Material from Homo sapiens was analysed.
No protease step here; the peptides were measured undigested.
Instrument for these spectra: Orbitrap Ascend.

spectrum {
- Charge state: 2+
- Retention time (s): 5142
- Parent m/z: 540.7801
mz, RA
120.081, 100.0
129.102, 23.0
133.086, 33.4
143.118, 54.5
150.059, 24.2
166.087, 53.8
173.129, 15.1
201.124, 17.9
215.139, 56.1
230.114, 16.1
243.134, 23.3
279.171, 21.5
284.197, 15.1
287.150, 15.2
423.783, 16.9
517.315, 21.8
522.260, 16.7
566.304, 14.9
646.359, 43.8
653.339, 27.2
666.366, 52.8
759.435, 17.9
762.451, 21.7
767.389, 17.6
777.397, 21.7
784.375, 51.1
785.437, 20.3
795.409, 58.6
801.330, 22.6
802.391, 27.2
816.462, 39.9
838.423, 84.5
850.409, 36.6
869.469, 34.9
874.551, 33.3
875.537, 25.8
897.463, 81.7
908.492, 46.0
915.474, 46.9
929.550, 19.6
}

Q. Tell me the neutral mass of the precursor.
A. Using (m/z − 1.00728) × 2, the mass is 1079.546 Da.

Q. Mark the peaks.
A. 166.09 is y1, 279.17 is y2, 653.34 is y5, 767.39 is y6, 838.42 is y7, 243.13 is b2, 802.39 is b7, 915.47 is b8, 566.30 is b5-H2O, 784.38 is b7-H2O, 897.46 is b8-H2O, 215.14 is a2, 173.13 is internal SL-CO, 201.12 is internal SL, 120.08 is imm. F

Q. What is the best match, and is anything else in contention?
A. ELANRMSLF
Confidence in the match: 0.99
Probably co-isolated: AVIEGAKFIM, 2+, precursor 539.80. Ions: 150.06 is y1, 284.20 is b3, 666.37 is y6, 795.41 is y7, 816.46 is b8, 908.49 is y8, 929.55 is b9